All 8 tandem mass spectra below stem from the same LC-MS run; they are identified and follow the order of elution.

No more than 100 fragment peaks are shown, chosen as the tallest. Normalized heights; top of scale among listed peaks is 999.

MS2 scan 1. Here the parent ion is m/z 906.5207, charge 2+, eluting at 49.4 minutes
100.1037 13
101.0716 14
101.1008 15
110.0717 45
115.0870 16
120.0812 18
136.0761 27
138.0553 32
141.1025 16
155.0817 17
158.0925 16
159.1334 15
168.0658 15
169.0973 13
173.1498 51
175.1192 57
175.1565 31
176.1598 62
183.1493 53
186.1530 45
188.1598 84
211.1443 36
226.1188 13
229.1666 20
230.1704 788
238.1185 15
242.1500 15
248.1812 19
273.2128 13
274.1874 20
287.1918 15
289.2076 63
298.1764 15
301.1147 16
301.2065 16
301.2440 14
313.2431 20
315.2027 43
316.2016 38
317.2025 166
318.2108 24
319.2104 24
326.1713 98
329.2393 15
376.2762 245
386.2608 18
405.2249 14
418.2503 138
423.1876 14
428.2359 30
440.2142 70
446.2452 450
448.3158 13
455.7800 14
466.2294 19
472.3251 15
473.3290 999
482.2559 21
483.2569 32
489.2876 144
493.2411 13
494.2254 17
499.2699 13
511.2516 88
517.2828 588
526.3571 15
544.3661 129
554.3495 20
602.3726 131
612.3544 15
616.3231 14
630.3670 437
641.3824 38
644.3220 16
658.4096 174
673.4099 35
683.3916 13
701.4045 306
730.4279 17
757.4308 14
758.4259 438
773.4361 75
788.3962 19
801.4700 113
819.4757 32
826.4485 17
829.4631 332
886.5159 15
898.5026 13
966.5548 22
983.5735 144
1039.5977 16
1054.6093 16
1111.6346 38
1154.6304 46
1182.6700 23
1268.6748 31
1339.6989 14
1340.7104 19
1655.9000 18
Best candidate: [TMT6plex]-SEALAGAPLDNAPK[TMT6plex] (99%)
Modifications: a TMT 6/10/11-plex tag on the N-terminus and a TMT 6/10/11-plex tag on K14; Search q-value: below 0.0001; Order not shown by the fragments: none
Peak assignments: 141.10: internal-AP-CO; 169.10: internal-AP; 183.15: internal-PL-CO; 211.14: internal-PL; 226.12: internal-GAP; 230.17: tag ion; 242.15: internal-LAG; 289.21: a1; 301.11: internal-DNA; 317.20: b1; 326.17: internal-PLD; 376.28: y1; 418.25: a2; 428.24: b2-H2O; 440.21: internal-PLDN; 446.25: b2; 473.33: y2; 489.29: a3; 499.27: b3-H2O; 511.25: internal-PLDNA; 517.28: b3; 526.36: y3-H2O; 544.37: y3; 602.37: a4; 612.35: b4-H2O; 630.37: b4; 641.38: y4-NH3; 658.41: y4; 673.41: a5; 683.39: b5-H2O; 701.40: b5; 730.43: a6; 758.43: b6; 773.44: y5; 801.47: a7; 829.46: b7; 886.52: y6; 966.55: y7-NH3; 983.57: y7; 1039.60: b9; 1054.61: y8; 1111.63: y9; 1154.63: b10; 1182.67: y10; 1268.67: b11; 1339.70: b12; 1340.71: b12 13C

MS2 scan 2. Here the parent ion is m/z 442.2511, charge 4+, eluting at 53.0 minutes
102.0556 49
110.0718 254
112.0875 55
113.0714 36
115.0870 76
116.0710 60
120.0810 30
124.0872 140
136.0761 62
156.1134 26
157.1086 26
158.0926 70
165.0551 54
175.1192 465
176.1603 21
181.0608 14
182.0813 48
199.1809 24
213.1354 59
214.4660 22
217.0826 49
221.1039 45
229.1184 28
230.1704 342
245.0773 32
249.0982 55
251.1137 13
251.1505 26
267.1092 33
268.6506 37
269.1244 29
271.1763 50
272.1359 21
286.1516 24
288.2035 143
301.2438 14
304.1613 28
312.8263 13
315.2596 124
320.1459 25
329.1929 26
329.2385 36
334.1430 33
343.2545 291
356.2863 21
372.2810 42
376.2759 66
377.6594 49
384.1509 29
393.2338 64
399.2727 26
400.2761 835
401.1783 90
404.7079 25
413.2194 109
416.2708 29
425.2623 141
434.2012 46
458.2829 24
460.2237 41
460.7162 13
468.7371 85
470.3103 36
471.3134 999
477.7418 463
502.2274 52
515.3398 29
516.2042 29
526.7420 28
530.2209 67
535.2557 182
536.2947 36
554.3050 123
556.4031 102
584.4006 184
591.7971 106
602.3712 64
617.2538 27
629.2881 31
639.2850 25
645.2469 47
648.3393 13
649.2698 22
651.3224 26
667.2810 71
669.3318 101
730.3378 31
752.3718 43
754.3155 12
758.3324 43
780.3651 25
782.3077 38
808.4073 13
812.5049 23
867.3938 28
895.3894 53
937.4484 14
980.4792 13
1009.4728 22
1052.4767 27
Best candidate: [TMT6plex]-LGALLDERDEHLR (99%)
Modifications: a TMT 6/10/11-plex tag on the N-terminus; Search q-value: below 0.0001; Order not shown by the fragments: none
Peak assignments: 102.06: imm E; 110.07: imm H; 112.09: imm R-NH3; 157.11: y1-H2O; 158.09: y1-NH3; 175.12: y1; 213.14: y3(2+); 217.08: internal-DE-CO; 229.12: internal-LD; 230.17: tag ion; 245.08: internal-DE; 249.10: internal-EH-H2O; 251.15: internal-HL; 267.11: internal-EH; 268.65: y4-H2O(2+); 271.18: y2-NH3; 272.14: internal-RD; 286.15: internal-ER; 288.20: y2; 315.26: a1; 343.25: b1; 372.28: a2; 400.28: b2; 401.18: internal-DER; 404.71: y6-NH3(2+); 413.22: y6(2+); 425.26: y3; 468.74: y7-H2O(2+); 471.31: b3; 477.74: y7(2+); 516.20: internal-DERD; 526.74: y8-NH3(2+); 530.22: internal-ERDE; 535.26: y8(2+); 536.29: y4-H2O; 554.31: y4; 556.40: a4; 584.40: b4; 591.80: y9(2+); 648.34: y10(2+); 651.32: y5-H2O; 669.33: y5; 808.41: y6-NH3; 812.50: b6; 937.45: y7-NH3; 1052.48: y8-NH3

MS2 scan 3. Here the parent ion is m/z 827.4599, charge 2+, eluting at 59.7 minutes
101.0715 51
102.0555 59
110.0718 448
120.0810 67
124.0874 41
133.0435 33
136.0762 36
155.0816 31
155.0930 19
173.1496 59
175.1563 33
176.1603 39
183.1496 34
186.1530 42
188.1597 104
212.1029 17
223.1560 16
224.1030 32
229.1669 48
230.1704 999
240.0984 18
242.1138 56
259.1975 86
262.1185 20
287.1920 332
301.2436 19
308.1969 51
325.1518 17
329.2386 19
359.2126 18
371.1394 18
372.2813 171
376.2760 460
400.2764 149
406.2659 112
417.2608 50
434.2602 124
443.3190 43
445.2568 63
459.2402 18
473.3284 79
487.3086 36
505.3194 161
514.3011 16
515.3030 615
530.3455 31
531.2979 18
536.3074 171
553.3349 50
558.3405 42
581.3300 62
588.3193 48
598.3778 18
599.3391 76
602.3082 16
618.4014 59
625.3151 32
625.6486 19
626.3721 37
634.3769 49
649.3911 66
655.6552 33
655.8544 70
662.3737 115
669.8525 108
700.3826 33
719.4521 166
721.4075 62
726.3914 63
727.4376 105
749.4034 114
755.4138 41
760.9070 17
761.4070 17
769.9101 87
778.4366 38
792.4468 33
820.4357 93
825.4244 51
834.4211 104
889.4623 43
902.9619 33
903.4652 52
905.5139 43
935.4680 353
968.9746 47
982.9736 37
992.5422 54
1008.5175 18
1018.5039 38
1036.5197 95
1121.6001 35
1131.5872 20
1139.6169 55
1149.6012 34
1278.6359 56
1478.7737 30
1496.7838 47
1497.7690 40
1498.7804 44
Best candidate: [TMT6plex]-GIDFSADTIEK[TMT6plex] (99%)
Modifications: a TMT 6/10/11-plex tag on the N-terminus and a TMT 6/10/11-plex tag on K11; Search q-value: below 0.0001; Order not shown by the fragments: none
Peak assignments: 102.06: imm E; 120.08: imm F; 230.17: tag ion; 259.20: a1; 287.19: b1; 372.28: a2; 376.28: y1; 400.28: b2; 487.31: a3; 505.32: y2; 515.30: b3; 618.40: y3; 634.38: a4; 662.37: b4; 719.45: y4; 721.41: a5; 749.40: b5; 792.45: a6; 820.44: b6; 905.51: y6; 935.47: b7; 992.54: y7; 1008.52: a8; 1018.50: b8-H2O; 1036.52: b8; 1121.60: y8-H2O; 1131.59: b9-H2O; 1139.62: y8; 1149.60: b9; 1278.64: b10

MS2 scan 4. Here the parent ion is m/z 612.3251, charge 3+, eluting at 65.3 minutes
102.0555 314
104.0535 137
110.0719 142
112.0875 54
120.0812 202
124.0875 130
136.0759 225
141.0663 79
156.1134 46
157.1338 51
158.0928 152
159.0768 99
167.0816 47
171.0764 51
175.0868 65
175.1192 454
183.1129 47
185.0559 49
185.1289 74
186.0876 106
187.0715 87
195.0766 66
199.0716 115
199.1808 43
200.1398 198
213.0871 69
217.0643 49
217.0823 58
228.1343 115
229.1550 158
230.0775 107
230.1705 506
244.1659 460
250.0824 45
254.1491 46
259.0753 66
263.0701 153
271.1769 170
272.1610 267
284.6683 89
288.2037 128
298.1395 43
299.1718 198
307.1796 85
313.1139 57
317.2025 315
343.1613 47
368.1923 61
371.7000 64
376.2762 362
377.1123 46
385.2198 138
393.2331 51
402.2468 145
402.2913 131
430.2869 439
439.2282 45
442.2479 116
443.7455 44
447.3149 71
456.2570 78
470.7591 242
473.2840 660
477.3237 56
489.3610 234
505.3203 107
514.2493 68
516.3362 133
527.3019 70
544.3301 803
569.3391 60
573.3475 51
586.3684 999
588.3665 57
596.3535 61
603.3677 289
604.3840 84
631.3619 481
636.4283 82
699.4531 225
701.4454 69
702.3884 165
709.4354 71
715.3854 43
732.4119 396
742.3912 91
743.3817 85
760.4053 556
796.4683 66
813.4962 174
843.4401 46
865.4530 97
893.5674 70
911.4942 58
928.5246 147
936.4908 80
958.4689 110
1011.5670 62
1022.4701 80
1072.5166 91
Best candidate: [TMT6plex]-SLNSEM[Oxidation]DNILANLR (99%)
Modifications: a TMT 6/10/11-plex tag on the N-terminus and oxidation on M6; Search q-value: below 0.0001; Order not shown by the fragments: none
Peak assignments: 102.06: imm E; 104.05: imm M; 112.09: imm R-NH3; 157.13: internal-LA-CO; 158.09: y1-NH3; 175.12: y1; 185.13: internal-LA; 186.09: internal-AN; 199.07: internal-SE-H2O; 200.14: internal-LN-CO; 217.08: internal-SE; 228.13: internal-LN; 230.08: internal-DN; 230.17: tag ion; 263.07: internal-M[Oxidation]D; 271.18: y2-NH3; 288.20: y2; 299.17: internal-LAN; 317.20: b1; 343.16: internal-DNI; 377.11: internal-M[Oxidation]DN; 385.22: y3-NH3; 402.25: y3; 402.29: a2; 430.29: b2; 456.26: y4-NH3; 473.28: y4; 516.34: a3; 527.30: b3-NH3; 544.33: b3; 569.34: y5-NH3; 586.37: y5; 603.37: a4; 631.36: b4; 699.45: y6; 732.41: a5; 742.39: b5-H2O; 743.38: b5-NH3; 760.41: b5; 796.47: y7-NH3; 813.50: y7; 843.44: b6-CH4SO; 911.49: y8-NH3; 928.52: y8; 958.47: b7-CH4SO; 1011.57: y9-CH4SO; 1022.47: b7; 1072.52: b8-CH4SO

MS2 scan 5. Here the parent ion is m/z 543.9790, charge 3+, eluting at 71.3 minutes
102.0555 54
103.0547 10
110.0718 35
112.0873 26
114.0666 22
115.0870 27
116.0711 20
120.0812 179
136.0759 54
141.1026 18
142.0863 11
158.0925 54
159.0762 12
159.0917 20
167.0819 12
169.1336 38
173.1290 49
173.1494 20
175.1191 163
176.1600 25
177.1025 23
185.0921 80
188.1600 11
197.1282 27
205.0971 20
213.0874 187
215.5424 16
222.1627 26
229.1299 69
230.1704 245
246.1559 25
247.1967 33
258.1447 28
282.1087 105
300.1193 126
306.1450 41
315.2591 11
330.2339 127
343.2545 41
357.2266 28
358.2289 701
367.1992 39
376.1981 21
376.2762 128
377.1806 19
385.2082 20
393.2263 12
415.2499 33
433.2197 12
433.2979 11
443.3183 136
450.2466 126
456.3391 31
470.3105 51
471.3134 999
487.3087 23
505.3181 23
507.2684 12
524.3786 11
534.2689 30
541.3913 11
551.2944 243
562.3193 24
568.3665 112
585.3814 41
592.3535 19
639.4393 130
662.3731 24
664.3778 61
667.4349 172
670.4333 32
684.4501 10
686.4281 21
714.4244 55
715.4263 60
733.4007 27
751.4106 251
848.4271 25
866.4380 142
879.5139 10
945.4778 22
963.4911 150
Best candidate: [TMT6plex]-QLPVPDSITGFAR (99%)
Modifications: a TMT 6/10/11-plex tag on the N-terminus; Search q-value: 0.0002; Order not shown by the fragments: none
Peak assignments: 112.09: imm R-NH3; 120.08: imm F; 158.09: y1-NH3; 159.08: internal-TG; 169.13: internal-PV-CO; 175.12: y1; 177.10: internal-GF-CO; 185.09: internal-PD-CO; 197.13: internal-PV; 205.10: internal-GF; 213.09: internal-PD; 229.13: y2-NH3; 230.17: tag ion; 246.16: y2; 282.11: internal-PDS-H2O; 300.12: internal-PDS; 306.15: internal-TGF; 330.23: a1; 358.23: b1; 376.20: y3-NH3; 377.18: internal-TGFA; 393.23: y3; 433.22: y4-NH3; 443.32: a2; 450.25: y4; 471.31: b2; 534.27: y5-NH3; 551.29: y5; 568.37: b3; 639.44: a4; 664.38: y6; 667.43: b4; 733.40: y7-H2O; 751.41: y7; 848.43: y8-H2O; 866.44: y8; 879.51: b6; 945.48: y9-H2O; 963.49: y9

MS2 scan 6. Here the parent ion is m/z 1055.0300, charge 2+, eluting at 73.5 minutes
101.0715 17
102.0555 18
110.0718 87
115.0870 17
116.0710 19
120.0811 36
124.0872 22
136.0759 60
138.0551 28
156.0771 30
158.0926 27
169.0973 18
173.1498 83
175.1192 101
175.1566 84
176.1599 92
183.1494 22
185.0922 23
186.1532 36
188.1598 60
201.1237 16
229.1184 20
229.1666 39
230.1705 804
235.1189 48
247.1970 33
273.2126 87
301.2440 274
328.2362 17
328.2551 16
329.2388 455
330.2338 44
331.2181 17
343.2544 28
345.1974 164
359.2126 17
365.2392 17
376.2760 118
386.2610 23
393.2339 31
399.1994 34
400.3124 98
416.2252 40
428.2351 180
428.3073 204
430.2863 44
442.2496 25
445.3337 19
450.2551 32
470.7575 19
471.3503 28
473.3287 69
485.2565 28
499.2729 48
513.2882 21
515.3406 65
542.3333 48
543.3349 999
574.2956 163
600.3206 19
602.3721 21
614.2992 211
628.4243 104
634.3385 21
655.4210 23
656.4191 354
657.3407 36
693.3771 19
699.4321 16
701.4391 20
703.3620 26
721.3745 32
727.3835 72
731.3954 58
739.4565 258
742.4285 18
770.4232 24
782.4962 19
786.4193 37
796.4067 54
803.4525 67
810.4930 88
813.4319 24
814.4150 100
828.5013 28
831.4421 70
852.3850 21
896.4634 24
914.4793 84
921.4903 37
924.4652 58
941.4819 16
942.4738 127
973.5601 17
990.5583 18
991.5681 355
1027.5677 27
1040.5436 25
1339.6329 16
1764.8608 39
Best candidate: [TMT6plex]-DPASGIC[Carbamidomethyl]TLLYDSAPSGR (90%)
Modifications: a TMT 6/10/11-plex tag on the N-terminus and carbamidomethylation on C7; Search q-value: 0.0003; Order not shown by the fragments: C7-L10, Y11-D12, S13-A14, P15-G17
Peak assignments: 136.08: imm Y; 158.09: y1-NH3; 175.12: y1; 230.17: tag ion; 345.20: b1; 399.20: y4-NH3; 416.23: y4; 442.25: b2; 513.29: b3; 574.30: y6; 600.32: b4; 657.34: b5; 742.43: a6; 770.42: b6; 852.39: y8; 1339.63: y12; 1764.86: y17

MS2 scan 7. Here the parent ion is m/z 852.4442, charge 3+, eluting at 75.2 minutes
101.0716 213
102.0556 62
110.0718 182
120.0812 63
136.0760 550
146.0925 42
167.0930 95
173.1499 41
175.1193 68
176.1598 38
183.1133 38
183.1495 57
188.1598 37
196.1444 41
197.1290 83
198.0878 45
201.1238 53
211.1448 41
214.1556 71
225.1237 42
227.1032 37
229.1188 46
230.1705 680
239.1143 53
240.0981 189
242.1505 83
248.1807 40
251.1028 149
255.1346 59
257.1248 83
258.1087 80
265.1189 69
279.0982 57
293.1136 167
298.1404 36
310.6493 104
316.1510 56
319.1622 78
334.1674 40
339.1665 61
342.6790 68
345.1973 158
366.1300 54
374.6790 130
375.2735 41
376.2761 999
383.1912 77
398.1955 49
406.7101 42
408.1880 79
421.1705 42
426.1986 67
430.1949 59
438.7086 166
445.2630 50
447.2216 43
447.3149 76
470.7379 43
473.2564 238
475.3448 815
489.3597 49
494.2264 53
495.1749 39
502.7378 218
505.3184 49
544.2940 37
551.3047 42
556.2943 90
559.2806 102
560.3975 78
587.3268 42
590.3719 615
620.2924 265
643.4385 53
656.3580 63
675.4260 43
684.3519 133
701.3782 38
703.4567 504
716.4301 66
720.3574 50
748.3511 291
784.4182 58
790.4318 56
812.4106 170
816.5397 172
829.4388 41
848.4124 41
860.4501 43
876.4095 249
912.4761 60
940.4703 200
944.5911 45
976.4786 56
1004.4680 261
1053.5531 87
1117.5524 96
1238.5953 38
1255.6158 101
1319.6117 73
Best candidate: [TMT6plex]-DQM[Oxidation]QQQLSDYEQLLDVK[TMT6plex] (99%)
Modifications: a TMT 6/10/11-plex tag on the N-terminus, oxidation on M3 and a TMT 6/10/11-plex tag on K17; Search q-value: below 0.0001; Order not shown by the fragments: S8-D9, Y10-E11
Peak assignments: 101.07: imm Q; 102.06: imm E; 136.08: imm Y; 183.11: internal-LS-H2O; 201.12: internal-LS; 214.16: internal-QL-CO; 229.12: internal-LD; 230.17: tag ion; 240.10: internal-EQ-H2O; 242.15: internal-QL; 251.10: internal-DY-CO; 257.12: internal-QQ; 258.11: internal-EQ; 265.12: internal-YE-CO; 279.10: internal-DY; 293.11: internal-YE; 298.14: internal-LSD-H2O; 316.15: internal-LSD; 345.20: b1; 366.13: internal-SDY; 376.28: y1; 421.17: internal-YEQ; 445.26: a2; 473.26: b2; 475.34: y2; 495.17: internal-SDYE; 556.29: b3-CH4SO; 590.37: y3; 620.29: b3; 684.35: b4-CH4SO; 703.46: y4; 720.36: a4; 748.35: b4; 812.41: b5-CH4SO; 816.54: y5; 848.41: a5; 876.41: b5; 940.47: b6-CH4SO; 944.59: y6; 976.48: a6; 1004.47: b6; 1053.55: b7-CH4SO; 1117.55: b7; 1255.62: b9-CH4SO; 1319.61: b9

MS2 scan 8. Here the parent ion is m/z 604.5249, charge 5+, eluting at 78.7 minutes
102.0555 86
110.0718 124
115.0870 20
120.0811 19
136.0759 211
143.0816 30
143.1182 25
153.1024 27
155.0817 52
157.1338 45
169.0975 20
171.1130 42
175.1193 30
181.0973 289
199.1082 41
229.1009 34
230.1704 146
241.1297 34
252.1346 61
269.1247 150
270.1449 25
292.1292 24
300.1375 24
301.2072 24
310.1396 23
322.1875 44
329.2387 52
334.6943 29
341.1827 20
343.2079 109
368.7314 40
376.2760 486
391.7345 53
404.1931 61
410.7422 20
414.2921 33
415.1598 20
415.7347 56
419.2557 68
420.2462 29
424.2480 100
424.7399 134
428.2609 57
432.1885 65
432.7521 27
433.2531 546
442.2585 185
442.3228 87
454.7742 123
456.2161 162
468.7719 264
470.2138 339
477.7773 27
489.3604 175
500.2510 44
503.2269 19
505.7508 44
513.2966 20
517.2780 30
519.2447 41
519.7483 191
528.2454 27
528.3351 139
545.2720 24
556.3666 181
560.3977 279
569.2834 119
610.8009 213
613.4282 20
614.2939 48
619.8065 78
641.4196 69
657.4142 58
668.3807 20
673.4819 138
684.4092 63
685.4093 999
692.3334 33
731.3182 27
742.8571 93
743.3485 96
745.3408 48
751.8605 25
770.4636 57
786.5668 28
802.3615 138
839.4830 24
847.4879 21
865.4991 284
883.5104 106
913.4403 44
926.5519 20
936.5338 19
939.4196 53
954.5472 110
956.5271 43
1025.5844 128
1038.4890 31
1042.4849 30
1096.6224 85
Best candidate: [TMT6plex]-EC[Carbamidomethyl]PEGHVVTYTPMAPGNYLIAIK[TMT6plex] (99%)
Modifications: a TMT 6/10/11-plex tag on the N-terminus, carbamidomethylation on C2 and a TMT 6/10/11-plex tag on K23; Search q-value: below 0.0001; Order not shown by the fragments: E1-C2, P3-E4, Y10-T11, P12-Y18
Peak assignments: 102.06: imm E; 110.07: imm H; 136.08: imm Y; 230.17: tag ion; 269.12: internal-PGN; 300.14: internal-PMA; 376.28: y1; 432.19: internal-PGNY; 470.21: b6(2+); 489.36: y2; 519.24: b2; 519.75: b7(2+); 545.27: internal-PGNYL; 560.40: y3; 569.28: b8(2+); 610.80: b9-H2O(2+); 619.81: b9(2+); 673.48: y4; 692.33: b10-H2O(2+); 742.86: b11-H2O(2+); 745.34: b4; 751.86: b11(2+); 786.57: y5; 802.36: b5; 939.42: b6; 1038.49: b7
Apparently also in the isolation window: [TMT6plex]-ALNLEEGIEYEFR, charge 3, m/z 604.65; its peaks: 175.12: y1; 322.19: y2; 414.29: b2; 528.34: b3; 614.29: y4; 641.42: b4; 770.46: b5; 913.44: y7; 956.53: b7; 1042.48: y8

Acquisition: The material is from Mus musculus. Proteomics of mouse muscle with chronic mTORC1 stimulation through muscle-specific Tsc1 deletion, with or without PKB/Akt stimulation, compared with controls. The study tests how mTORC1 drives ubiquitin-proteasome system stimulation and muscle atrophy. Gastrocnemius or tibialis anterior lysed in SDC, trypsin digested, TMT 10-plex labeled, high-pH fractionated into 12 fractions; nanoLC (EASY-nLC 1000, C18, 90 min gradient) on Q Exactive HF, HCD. Recorded for this sample: material: skeletal muscle. enzyme=trypsin. Run on Q Exactive HF.